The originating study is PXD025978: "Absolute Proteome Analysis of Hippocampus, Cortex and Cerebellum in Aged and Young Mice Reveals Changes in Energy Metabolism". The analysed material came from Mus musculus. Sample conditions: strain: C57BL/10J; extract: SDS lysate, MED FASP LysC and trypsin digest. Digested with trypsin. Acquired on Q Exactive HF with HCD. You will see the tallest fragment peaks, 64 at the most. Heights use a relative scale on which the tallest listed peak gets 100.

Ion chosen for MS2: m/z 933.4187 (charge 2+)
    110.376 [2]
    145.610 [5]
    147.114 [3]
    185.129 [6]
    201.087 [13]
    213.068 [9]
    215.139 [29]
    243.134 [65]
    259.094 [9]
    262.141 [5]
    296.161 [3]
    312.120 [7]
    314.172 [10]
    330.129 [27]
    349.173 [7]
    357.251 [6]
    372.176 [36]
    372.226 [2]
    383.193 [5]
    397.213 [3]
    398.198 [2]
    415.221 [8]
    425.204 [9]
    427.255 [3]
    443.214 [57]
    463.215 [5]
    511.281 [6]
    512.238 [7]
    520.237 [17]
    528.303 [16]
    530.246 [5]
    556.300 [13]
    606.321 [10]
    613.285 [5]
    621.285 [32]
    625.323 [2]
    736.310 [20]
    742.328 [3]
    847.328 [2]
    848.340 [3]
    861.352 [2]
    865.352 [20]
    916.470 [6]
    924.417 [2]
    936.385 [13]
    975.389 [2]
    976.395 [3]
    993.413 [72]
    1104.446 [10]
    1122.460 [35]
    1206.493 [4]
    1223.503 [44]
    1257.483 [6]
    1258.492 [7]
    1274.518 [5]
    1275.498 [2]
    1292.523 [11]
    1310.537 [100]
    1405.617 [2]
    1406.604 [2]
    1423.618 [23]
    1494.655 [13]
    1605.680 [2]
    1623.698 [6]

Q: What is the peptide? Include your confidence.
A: LEEALSTEGAEDTGNSDK (prob. 0.99)

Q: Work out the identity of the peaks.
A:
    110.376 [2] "unknown"
    145.610 [5] "unknown"
    147.114 [3] "y1"
    185.129 [6] "internal AL"
    201.087 [13] "internal EA"
    213.068 [9] "unknown"
    215.139 [29] "a2"
    243.134 [65] "b2"
    259.094 [9] "internal EE"
    262.141 [5] "y2"
    296.161 [3] "internal EAL-H2O"
    312.120 [7] "internal EEA-H2O"
    314.172 [10] "internal EAL"
    330.129 [27] "internal EEA"
    349.173 [7] "y3"
    357.251 [6] "unknown"
    372.176 [36] "b3"
    372.226 [2] "unknown"
    383.193 [5] "unknown"
    397.213 [3] "unknown"
    398.198 [2] "unknown"
    415.221 [8] "a4"
    425.204 [9] "b4-H2O"
    427.255 [3] "unknown"
    443.214 [57] "b4"
    463.215 [5] "y4"
    511.281 [6] "unknown"
    512.238 [7] "unknown"
    520.237 [17] "y5"
    528.303 [16] "a5"
    530.246 [5] "unknown"
    556.300 [13] "b5"
    606.321 [10] "unknown"
    613.285 [5] "unknown"
    621.285 [32] "y6"
    625.323 [2] "b6-H2O"
    736.310 [20] "y7"
    742.328 [3] "unknown"
    847.328 [2] "unknown"
    848.340 [3] "unknown"
    861.352 [2] "unknown"
    865.352 [20] "y8"
    916.470 [6] "unknown"
    924.417 [2] "precursor-H2O(2+)"
    936.385 [13] "y9"
    975.389 [2] "unknown"
    976.395 [3] "y10-NH3"
    993.413 [72] "y10"
    1104.446 [10] "y11-H2O"
    1122.460 [35] "y11"
    1206.493 [4] "unknown"
    1223.503 [44] "y12"
    1257.483 [6] "unknown"
    1258.492 [7] "unknown"
    1274.518 [5] "unknown"
    1275.498 [2] "unknown"
    1292.523 [11] "y13-H2O"
    1310.537 [100] "y13"
    1405.617 [2] "y14-H2O"
    1406.604 [2] "y14-NH3"
    1423.618 [23] "y14"
    1494.655 [13] "y15"
    1605.680 [2] "y16-H2O"
    1623.698 [6] "y16"